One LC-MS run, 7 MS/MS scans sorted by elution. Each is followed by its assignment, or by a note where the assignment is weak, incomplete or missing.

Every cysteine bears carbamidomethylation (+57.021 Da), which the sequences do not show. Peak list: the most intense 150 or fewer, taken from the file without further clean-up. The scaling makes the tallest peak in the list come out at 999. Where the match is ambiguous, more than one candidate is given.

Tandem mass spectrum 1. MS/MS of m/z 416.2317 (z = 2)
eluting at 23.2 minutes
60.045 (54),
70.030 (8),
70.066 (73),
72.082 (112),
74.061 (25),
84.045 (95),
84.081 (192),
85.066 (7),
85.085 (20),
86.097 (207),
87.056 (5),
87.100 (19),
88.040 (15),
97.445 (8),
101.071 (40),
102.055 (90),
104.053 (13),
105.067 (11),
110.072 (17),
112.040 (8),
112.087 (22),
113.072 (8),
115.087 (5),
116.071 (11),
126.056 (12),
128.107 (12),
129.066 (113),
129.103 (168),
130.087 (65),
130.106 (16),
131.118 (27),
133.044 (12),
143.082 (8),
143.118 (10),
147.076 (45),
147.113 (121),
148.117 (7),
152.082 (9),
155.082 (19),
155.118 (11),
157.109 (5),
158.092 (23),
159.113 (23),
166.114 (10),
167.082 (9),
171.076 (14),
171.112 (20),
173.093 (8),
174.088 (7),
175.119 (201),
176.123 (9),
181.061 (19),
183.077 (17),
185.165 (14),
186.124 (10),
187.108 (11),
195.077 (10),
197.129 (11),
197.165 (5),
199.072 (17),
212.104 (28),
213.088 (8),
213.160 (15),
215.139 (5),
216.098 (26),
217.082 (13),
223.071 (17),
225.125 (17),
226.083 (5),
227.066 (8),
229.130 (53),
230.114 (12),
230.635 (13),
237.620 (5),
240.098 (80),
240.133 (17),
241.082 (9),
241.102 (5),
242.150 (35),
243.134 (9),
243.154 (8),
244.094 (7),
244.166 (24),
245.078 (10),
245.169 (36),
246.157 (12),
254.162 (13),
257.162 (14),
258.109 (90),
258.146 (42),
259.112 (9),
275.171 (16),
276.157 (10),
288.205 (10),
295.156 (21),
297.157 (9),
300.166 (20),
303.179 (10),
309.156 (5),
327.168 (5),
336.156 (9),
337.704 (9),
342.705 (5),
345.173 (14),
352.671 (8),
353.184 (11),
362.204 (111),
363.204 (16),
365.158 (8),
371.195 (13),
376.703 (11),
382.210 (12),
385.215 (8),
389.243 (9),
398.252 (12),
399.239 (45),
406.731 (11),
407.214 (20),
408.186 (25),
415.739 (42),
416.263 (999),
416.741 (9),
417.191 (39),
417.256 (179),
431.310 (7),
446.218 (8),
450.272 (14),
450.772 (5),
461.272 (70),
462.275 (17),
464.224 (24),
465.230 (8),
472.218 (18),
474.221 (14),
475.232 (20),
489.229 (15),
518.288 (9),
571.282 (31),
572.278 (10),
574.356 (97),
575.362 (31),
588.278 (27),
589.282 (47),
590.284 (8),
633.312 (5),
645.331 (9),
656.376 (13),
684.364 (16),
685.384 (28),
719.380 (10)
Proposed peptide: [Acetyl]-SQLVSQK, 0.90
Mass error: -1.1 ppm
Matched peaks: 86.097: imm(L/I) | 84.081: imm(K-NH3) | 129.103: y1-H2O | 147.113: y1 | 72.082: imm(V) | 362.204: y3 | 574.356: y5 | 84.045: imm(Q-NH3) | 102.055: a1 | 258.109: b2 | 240.098: b2-H2O | 461.272: y4 | 130.087: y1-NH3 | 60.045: imm(S) | 258.146: y2-NH3 | 101.071: imm(Q) | 575.362: y5 M+1 | 685.384: y6-NH3 | 85.085: imm(K-NH3) M+1 | 87.100: imm(L/I) M+1 | 462.275: y4 M+1 | 363.204: y3 M+1 | 130.106: y1-H2O M+1 | 275.171: y2 | 257.162: y2-H2O | 345.173: y3-NH3 | 371.195: b3 | 230.114: a2 | 353.184: b3-H2O | 259.112: b2 M+1 | 241.082: b2-NH3 | 148.117: y1 M+1 | 342.705: y6-H2O++ | 241.102: b2-H2O M+1

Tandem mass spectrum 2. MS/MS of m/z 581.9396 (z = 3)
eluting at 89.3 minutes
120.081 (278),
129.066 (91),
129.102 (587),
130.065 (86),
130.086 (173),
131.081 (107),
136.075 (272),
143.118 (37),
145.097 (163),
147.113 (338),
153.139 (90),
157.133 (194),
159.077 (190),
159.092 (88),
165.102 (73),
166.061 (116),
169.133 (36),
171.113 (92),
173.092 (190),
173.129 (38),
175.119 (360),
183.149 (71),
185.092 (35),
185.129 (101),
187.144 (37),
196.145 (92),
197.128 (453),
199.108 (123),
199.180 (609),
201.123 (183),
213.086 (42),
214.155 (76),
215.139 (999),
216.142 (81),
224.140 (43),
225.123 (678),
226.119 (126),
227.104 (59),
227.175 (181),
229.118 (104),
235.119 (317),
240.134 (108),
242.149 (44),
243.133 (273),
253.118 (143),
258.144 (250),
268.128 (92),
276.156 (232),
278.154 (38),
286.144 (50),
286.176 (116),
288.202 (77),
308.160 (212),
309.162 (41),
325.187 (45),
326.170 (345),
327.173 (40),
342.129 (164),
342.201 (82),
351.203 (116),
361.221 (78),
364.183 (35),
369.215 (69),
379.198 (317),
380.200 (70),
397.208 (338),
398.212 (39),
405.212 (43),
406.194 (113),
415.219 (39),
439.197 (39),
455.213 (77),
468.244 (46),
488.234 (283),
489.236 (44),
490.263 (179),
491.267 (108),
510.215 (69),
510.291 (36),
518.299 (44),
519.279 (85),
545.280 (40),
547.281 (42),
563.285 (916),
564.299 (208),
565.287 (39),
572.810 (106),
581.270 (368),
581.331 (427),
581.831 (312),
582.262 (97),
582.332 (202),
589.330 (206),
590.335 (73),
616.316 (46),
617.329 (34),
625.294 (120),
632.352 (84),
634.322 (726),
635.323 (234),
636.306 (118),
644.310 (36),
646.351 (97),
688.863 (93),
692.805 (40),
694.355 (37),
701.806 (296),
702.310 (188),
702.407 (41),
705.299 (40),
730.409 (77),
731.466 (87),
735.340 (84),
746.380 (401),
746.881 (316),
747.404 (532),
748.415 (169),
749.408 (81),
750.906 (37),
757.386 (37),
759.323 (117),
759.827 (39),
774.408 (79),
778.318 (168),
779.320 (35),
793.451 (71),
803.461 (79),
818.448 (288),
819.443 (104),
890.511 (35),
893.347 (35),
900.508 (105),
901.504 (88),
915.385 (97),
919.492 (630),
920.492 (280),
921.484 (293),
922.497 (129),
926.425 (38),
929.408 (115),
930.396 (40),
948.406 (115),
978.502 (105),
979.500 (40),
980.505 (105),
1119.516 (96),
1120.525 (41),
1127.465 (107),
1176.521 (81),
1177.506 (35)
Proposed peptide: LLDPEDISVDHPDEK and a sodium ion in place of a proton (+21.982 Da), position not fixed by the fragments, 0.75
Matched peaks: 199.180: a2 | 129.102: y1-H2O | 147.113: y1 | 701.806: y12++ | 488.234: y4 | 258.144: y2-H2O | 276.156: y2 | 702.310: y12++ M+1 | 227.175: b2 | 130.086: y1-NH3 | 625.294: y5 | 759.323: y13++ | 1119.516: b10 | 130.065: y2-NH3++ | 342.201: b3 | 1176.521: y10 | 489.236: y4 M+1 | 1120.525: b10 M+1 | 705.299: b6 | 692.805: y12-H2O++ | 759.827: y13++ M+1 | 926.425: y8

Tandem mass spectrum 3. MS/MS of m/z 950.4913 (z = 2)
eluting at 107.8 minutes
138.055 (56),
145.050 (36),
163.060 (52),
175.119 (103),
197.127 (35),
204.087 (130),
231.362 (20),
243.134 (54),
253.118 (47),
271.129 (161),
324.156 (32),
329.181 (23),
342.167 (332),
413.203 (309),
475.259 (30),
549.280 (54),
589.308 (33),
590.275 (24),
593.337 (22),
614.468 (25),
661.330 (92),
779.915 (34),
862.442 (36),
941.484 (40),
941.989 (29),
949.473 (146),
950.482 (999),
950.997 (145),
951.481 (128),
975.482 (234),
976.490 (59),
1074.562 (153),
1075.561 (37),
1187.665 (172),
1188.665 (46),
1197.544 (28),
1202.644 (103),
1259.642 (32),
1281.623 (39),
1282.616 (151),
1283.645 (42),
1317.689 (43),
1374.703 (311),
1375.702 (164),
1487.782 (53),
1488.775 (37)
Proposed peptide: [Acetyl]-DLAALGDKVNSLGETAQR, 0.70
Matched peaks: 342.167: b3 | 1374.703: y13 | 413.203: b4 | 975.482: y9 | 1375.702: y13 M+1 | 271.129: b2 | 1074.562: y10 | 175.119: y1 | 1202.644: y11 | 661.330: y6 | 976.490: y9 M+1 | 243.134: a2 | 1487.782: y14 | 253.118: b2-H2O | 1317.689: y12 | 941.484: precursor-H2O++ | 1075.561: y10 M+1 | 1488.775: y14 M+1 | 779.915: y15++ | 324.156: b3-H2O | 475.259: y4 | 941.989: precursor-H2O++ M+1

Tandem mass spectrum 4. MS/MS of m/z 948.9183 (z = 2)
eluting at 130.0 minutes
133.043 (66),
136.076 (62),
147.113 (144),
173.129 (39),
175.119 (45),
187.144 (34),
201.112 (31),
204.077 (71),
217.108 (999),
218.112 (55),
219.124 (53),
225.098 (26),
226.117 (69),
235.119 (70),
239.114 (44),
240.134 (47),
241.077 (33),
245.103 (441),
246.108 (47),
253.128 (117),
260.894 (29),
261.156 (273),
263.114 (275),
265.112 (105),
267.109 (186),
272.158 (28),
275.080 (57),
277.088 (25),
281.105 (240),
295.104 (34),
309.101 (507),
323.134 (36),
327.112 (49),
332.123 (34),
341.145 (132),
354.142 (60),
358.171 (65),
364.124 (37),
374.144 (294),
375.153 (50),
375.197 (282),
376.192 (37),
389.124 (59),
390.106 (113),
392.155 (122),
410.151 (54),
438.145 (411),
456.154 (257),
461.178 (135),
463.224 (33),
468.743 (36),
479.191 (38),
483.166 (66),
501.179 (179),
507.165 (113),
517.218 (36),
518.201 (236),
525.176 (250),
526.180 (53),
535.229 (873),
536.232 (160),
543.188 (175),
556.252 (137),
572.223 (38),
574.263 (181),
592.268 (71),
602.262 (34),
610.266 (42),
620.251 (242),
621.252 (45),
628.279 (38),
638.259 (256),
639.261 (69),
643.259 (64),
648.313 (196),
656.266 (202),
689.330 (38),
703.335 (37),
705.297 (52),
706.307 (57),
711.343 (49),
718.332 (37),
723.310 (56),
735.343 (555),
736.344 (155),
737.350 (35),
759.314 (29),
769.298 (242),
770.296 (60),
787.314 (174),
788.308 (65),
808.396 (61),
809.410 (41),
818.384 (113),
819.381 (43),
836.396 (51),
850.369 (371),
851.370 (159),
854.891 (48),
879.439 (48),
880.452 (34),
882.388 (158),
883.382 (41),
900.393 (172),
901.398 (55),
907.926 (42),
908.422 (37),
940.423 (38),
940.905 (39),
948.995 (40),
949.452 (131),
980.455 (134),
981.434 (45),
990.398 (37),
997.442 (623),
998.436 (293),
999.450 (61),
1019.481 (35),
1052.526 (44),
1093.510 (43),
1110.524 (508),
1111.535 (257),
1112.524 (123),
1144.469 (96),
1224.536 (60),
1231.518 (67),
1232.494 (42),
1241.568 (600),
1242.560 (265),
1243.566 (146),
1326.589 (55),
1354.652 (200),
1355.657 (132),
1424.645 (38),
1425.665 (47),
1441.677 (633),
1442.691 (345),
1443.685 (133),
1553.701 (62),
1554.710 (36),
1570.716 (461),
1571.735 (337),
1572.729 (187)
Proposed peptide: [Acetyl]-M[Oxidation]HESLMLFDSICNNK, 0.90
Mass error: +0.2 ppm
Matched peaks: 535.229: y4 | 1441.677: y12 | 997.442: y8 | 1241.568: y10 | 735.343: y6 | 1110.524: y9 | 309.101: b2-H2O | 1570.716: y13 | 438.145: b3-H2O | 850.369: y7 | 1442.691: y12 M+1 | 998.436: y8 M+1 | 375.197: y3 | 263.114: b2-CH4SO | 261.156: y2 | 456.154: b3 | 1111.535: y9 M+1 | 638.259: b5-H2O | 525.176: b4-H2O | 769.298: b6-H2O | 518.201: y4-NH3 | 656.266: b5 | 1354.652: y11 | 648.313: y5 | 267.109: internal-HE | 543.188: b4 | 787.314: b6 | 900.393: b7 | 536.232: y4 M+1 | 851.370: y7 M+1 | 882.388: b7-H2O | 736.344: y6 M+1 | 147.113: y1 | 1443.685: y12 M+2 | 1355.657: y11 M+1 | 392.155: b3-CH4SO | 1144.469: b9-H2O | 592.268: b5-CH4SO | 639.261: b5-H2O M+1 | 1231.518: b10-H2O | 133.043: imm(C(cam)) | 358.171: y3-NH3 | 1553.701: y13-NH3 | 354.142: internal-HES | 1224.536: y10-NH3 | 770.296: b6-H2O M+1 | 389.124: internal-CNN | 275.080: internal-CN | 723.310: b6-CH4SO | 901.398: b7 M+1 | 526.180: b4-H2O M+1 | 836.396: b7-CH4SO | 327.112: b2 | 239.114: internal-HE-CO | 1093.510: y9-NH3 | 479.191: b4-CH4SO | 1424.645: y12-NH3 | 628.279: a5 | 1554.710: y13-NH3 M+1 | 517.218: y4-H2O | 737.350: y6 M+2 | 759.314: a6

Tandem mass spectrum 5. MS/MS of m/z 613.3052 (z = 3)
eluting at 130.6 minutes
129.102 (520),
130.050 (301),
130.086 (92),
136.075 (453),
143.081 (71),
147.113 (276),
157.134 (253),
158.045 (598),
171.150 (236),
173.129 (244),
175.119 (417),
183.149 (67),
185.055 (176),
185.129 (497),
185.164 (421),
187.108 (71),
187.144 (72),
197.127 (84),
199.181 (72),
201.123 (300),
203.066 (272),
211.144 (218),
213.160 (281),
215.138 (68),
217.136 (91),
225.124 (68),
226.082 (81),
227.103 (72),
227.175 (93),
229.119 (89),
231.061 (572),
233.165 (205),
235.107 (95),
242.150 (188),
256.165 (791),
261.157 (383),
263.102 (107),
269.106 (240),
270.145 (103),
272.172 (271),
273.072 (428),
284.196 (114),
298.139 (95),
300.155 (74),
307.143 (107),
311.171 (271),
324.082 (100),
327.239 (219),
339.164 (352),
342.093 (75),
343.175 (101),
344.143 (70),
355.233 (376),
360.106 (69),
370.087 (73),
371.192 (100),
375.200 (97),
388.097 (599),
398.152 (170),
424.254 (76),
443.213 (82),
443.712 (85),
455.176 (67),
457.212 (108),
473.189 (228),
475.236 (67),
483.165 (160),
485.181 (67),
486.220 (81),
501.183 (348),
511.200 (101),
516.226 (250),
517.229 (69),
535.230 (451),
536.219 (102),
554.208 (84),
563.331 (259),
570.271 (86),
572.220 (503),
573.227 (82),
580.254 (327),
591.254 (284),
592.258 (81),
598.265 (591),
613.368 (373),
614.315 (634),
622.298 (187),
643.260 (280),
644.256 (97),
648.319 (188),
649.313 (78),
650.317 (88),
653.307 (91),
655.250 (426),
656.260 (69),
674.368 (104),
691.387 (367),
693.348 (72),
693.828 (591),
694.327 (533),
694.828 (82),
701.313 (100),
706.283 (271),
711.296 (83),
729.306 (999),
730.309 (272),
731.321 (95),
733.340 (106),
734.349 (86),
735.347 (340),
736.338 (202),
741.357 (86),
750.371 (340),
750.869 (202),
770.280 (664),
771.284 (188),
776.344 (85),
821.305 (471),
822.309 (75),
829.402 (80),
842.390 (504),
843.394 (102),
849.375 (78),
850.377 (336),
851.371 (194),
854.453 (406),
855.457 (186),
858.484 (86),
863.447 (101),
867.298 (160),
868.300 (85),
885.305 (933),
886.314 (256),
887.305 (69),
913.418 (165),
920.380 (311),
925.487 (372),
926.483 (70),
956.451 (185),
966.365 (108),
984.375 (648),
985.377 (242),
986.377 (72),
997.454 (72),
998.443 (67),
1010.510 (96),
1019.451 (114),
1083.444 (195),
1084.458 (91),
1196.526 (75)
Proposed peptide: MHESLKLFDSICNNK with an M+2 precursor, 0.90
Matched peaks: 598.265: b5 | 129.102: y1-H2O | 535.230: y4 | 261.157: y2 | 735.347: y6 | 850.377: y7 | 580.254: b5-H2O | 147.113: y1 | 269.106: b2 | 648.319: y5 | 398.152: b3 | 375.200: y3 | 130.086: y1-NH3 | 570.271: a5 | 997.454: y8 | 485.181: b4

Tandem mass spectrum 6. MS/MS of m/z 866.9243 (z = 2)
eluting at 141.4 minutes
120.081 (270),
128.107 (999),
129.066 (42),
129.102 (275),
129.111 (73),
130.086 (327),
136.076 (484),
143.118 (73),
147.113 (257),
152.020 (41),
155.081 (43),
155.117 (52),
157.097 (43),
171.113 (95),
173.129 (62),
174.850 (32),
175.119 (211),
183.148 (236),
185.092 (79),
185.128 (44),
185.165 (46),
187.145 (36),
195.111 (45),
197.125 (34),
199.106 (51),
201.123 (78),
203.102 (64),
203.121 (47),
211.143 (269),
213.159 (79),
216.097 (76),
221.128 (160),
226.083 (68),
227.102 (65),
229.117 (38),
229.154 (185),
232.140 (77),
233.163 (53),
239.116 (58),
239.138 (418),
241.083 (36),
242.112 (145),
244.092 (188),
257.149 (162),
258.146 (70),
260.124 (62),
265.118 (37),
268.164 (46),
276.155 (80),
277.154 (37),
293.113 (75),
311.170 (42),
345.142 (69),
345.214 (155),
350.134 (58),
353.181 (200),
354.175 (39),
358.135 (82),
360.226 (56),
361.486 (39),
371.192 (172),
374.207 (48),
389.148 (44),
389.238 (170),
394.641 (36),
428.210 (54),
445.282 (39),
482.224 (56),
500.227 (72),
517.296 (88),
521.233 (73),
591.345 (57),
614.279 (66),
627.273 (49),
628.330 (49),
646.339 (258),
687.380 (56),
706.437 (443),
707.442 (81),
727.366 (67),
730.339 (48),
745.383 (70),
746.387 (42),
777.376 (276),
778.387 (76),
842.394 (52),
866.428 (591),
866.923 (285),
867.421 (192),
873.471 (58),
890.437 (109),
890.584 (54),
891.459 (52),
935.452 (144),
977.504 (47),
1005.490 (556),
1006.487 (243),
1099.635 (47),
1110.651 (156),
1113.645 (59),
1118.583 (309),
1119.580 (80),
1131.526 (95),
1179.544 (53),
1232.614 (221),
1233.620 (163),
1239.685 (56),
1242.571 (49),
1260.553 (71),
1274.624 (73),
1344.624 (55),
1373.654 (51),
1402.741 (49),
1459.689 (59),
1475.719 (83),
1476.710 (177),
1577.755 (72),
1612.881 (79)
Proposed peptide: [Carbamyl]-LTNENLDLMEQLEK, 0.85
Mass error: -0.5 ppm
Matched peaks: 1005.490: y8 | 130.086: y1-NH3 | 1118.583: y9 | 866.923: precursor++ | 777.376: y6 | 129.102: a1 | 646.339: y5 | 147.113: y1 | 1006.487: y8 M+1 | 1232.614: y10 | 353.181: internal-EQL-H2O | 867.421: precursor++ M+1 | 371.192: internal-EQL | 389.238: y3 | 1233.620: y10 M+1 | 517.296: y4 | 1475.719: y12 | 358.135: internal-NEN | 1119.580: y9 M+1 | 276.155: y2 | 258.146: b2 | 345.142: internal-TNE | 1344.624: b11 | 628.330: y5-H2O | 389.148: internal-MEQ | 157.097: b1 | 354.175: b3-H2O

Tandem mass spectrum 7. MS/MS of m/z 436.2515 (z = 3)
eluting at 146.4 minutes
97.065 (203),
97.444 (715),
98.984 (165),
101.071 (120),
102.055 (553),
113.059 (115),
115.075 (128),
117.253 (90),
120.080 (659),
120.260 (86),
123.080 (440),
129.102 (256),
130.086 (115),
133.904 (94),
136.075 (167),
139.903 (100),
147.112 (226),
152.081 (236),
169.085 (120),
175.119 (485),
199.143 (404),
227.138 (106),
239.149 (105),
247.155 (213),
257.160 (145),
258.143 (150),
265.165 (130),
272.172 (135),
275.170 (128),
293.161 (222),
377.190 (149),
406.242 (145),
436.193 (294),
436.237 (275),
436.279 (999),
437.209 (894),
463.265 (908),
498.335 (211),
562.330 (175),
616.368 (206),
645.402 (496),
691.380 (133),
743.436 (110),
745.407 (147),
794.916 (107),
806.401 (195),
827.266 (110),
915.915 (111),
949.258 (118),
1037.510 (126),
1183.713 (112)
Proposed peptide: [Acetyl]-HLLGVEDLLQK, 0.80
Matched peaks: 463.265: b4 | 102.055: imm(E) | 129.102: y1-H2O | 152.081: a1 | 147.112: y1 | 293.161: b2 | 616.368: y5 | 806.401: b7 | 562.330: b5 | 258.143: y2-NH3 | 745.407: y6 | 406.242: b3 | 257.160: y2-H2O | 691.380: b6 | 265.165: a2 | 275.170: y2 | 101.071: imm(Q) | 130.086: y1-NH3

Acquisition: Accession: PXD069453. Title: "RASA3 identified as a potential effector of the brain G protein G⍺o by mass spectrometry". The sample was obtained from Mus musculus. Conditions of this sample: material: whole brain lysate immunoprecipitate; treatment: anti-Gαo IP, GDP; dose: 100 µM nucleotide; extract: gel plug in-gel tryptic digest. Digestion: trypsin. Fragment spectra were generated by HCD and measured on Q Exactive Plus.